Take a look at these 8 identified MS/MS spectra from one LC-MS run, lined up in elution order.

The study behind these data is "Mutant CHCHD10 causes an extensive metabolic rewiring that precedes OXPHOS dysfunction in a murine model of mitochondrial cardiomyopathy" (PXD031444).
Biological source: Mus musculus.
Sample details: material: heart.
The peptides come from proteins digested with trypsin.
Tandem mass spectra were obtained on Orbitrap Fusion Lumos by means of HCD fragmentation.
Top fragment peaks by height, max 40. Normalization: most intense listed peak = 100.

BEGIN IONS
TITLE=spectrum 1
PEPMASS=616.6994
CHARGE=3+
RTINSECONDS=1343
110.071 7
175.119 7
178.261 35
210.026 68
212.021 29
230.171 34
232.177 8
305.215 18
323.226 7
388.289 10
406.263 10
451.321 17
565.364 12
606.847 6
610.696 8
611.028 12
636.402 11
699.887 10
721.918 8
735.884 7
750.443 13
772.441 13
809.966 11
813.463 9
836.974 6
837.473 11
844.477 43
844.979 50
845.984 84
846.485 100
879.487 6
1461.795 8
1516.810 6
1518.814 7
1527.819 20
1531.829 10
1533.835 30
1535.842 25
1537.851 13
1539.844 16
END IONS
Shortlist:
* [+304.2071]-TMK[+304.2071]ENANK[+304.2071] (good, 90%)
Backbone bonds with an ion: 6 of 7
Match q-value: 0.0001
Source protein: S-methyl-5'-thioadenosine phosphorylase (Mtap, Q9CQ65)
Fragment ions:
tag ion	305.215
b1	406.263
y1	451.321
y2	565.364
b5 2+	606.847
precursor-H2O 3+	610.696
precursor-NH3 3+	611.028
y3	636.402
y7 2+	721.918
y4	750.443
y5	879.487

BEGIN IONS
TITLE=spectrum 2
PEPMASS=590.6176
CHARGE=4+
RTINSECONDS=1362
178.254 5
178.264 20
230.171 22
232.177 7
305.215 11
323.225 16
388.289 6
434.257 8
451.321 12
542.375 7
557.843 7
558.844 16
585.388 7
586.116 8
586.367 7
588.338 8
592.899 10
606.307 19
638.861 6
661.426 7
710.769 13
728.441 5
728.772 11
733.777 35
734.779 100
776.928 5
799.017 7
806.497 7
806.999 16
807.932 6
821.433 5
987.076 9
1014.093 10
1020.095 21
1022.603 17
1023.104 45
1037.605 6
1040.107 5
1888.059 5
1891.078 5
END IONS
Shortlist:
* [+304.2071]-EGDK[+304.2071]HTLSK[+304.2071]K[+304.2071] (firm, 99%)
Backbone bonds with an ion: 6 of 9
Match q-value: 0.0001
Source protein: Protein S100-A6 (S100a6, P14069)
Fragment ions:
tag ion	305.215
b1	434.257
y1	451.321
y4 2+	542.375
y7 3+	585.388
precursor-H2O 4+	586.116
precursor-NH3 4+	586.367
b5 2+	588.338
y5 2+	592.899
b3	606.307
b6 2+	638.861
y6 2+	661.426

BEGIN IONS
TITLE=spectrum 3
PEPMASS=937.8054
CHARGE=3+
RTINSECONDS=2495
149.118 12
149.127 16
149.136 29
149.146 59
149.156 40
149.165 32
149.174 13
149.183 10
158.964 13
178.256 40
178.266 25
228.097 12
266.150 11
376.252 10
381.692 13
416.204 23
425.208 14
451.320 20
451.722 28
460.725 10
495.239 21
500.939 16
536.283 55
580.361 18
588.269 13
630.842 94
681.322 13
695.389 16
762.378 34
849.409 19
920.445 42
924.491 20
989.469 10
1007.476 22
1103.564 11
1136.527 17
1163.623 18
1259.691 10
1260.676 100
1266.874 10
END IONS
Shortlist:
* [+304.2071]-AC[+57.0215]PESASEGSSALPPAATQDEK[+304.2071] (firm, 99%)
Backbone bonds with an ion: 13 of 21
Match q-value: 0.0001
Source protein: Cordon-bleu protein-like 1 (Cobll1, Q3UMF0)
Fragment ions:
internal-PPA	266.150
b1	376.252
y1	451.320
b2	536.283
y2	580.361
y9 2+	630.842
y3	695.389
b4	762.378
b5	849.409
b6	920.445
y5	924.491
b7-H2O	989.469
b7	1007.476
b8	1136.527
y8	1163.623
y9	1260.676

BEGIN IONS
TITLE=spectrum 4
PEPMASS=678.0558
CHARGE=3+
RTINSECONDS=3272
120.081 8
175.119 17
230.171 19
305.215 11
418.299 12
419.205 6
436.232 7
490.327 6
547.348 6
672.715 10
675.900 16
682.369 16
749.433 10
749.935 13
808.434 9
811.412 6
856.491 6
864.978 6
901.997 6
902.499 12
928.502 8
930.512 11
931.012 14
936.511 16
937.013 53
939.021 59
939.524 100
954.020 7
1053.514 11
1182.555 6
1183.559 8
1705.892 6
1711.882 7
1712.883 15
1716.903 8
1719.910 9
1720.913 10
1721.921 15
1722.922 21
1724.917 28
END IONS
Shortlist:
* [+304.2071]-LK[+304.2071]ENQEFVNFR (firm, 99%)
Backbone bonds with an ion: 9 of 10
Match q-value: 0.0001
Source protein: Protein NipSnap homolog 2 (Nipsnap2, O55126)
Fragment ions:
imm. F	120.081
y1	175.119
tag ion	305.215
b1	418.299
y3-NH3	419.205
y3	436.232
b3 2+	490.327
b4 2+	547.348
b6 2+	675.900
y5	682.369
b7 2+	749.433
b7 2+ M+1	749.935
y6	811.412
y8	1053.514
y9	1182.555
y9 M+1	1183.559

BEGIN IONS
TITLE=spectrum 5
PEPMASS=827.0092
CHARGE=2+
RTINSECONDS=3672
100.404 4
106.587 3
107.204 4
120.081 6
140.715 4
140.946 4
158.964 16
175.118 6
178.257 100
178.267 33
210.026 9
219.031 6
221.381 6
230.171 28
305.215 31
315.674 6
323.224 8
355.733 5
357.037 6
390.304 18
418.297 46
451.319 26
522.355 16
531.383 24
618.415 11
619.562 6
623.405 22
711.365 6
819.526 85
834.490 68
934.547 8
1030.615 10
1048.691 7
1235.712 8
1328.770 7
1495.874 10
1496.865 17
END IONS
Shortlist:
* [+304.2071]-LLSTDPVTAK[+304.2071] (firm, 99%)
Backbone bonds with an ion: 8 of 9
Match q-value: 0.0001
Source protein: AP-2 complex subunit beta (Ap2b1, Q9DBG3)
Fragment ions:
tag ion	305.215
a1	390.304
b1	418.297
y1	451.319
y2	522.355
b2	531.383
b3	618.415
y3	623.405
y5	819.526
b5	834.490
y6	934.547
b7	1030.615
y9	1235.712

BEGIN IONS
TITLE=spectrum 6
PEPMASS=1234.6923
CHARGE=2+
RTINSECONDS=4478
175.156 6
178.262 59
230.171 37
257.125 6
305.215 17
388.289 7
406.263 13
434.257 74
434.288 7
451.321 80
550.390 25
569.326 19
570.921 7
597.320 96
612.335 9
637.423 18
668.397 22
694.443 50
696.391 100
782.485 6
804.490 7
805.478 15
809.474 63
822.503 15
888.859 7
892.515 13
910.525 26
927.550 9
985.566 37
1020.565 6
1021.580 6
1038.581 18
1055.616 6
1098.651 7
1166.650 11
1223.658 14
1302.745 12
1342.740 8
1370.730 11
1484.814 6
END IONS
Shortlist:
* [+304.2071]-EYVLTQQGFIYQGSVK[+304.2071] (firm, 99%)
Backbone bonds with an ion: 15 of 15
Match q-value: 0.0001
Source protein: Protein-glutamine gamma-glutamyltransferase 2 (Tgm2, P21981)
Fragment ions:
internal-QQ	257.125
tag ion	305.215
a1	406.263
b1	434.257
y1	451.321
y2	550.390
a2	569.326
b2	597.320
y3	637.423
a3	668.397
y4	694.443
b3	696.391
y5-H2O	804.490
y5-NH3	805.478
b4	809.474
y5	822.503
b5-H2O	892.515
b5	910.525
y6	985.566
b6-H2O	1020.565
b6	1038.581
y7	1098.651
b7	1166.650
b8	1223.658
y9	1302.745
a9	1342.740
b9	1370.730

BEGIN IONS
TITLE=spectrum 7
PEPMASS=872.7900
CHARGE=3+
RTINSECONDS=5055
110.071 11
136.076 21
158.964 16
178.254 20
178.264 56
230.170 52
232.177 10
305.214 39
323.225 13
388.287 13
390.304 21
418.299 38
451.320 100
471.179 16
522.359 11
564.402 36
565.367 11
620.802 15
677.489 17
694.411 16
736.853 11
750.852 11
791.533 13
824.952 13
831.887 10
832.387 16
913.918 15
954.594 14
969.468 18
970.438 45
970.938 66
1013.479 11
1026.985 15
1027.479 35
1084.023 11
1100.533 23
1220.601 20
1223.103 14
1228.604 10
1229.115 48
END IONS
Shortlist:
* [+304.2071]-LFEC[+57.0215]DRDQMYYNLLK[+304.2071] (firm, 99%)
Backbone bonds with an ion: 10 of 14
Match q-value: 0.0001
Source protein: Leucine-rich PPR motif-containing protein, mitochondrial (Lrpprc, Q6PB66)
Fragment ions:
imm. Y	136.076
tag ion	305.214
a1	390.304
b1	418.299
y1	451.320
y2	564.402
b2	565.367
b7 2+	620.802
y3	677.489
b3	694.411
y4	791.533
b10 2+	831.887
b10 2+ M+1	832.387
y5	954.594
b5	969.468
b12 2+	970.438
b12 2+ M+1	970.938
b13 2+	1026.985

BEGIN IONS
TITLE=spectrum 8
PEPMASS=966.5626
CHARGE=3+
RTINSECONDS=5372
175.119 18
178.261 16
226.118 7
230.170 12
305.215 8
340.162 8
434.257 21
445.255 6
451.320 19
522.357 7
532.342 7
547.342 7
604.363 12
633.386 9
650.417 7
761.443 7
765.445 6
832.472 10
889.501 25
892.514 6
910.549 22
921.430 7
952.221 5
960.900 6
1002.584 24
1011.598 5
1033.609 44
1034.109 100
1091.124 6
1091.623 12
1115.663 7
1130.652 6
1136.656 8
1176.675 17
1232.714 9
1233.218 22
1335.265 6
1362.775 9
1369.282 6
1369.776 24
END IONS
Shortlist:
* [+304.2071]-ELGIDGLIITNTTVSRPVGLQGALR (good, 90%)
Backbone bonds with an ion: 10 of 24
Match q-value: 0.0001
Source protein: Dihydroorotate dehydrogenase (quinone), mitochondrial (Dhodh, O35435)
Fragment ions:
y1	175.119
tag ion	305.215
b1	434.257
b2	547.342
b3	604.363
y22 3+	765.445
b5	832.472
b6	889.501
y9	910.549
b7	1002.584
y20 2+	1033.609
y20 2+ M+1	1034.109
y21 2+	1091.124
y21 2+ M+1	1091.623
b8	1115.663
y11-NH3	1136.656
y24 2+	1232.714
y24 2+ M+1	1233.218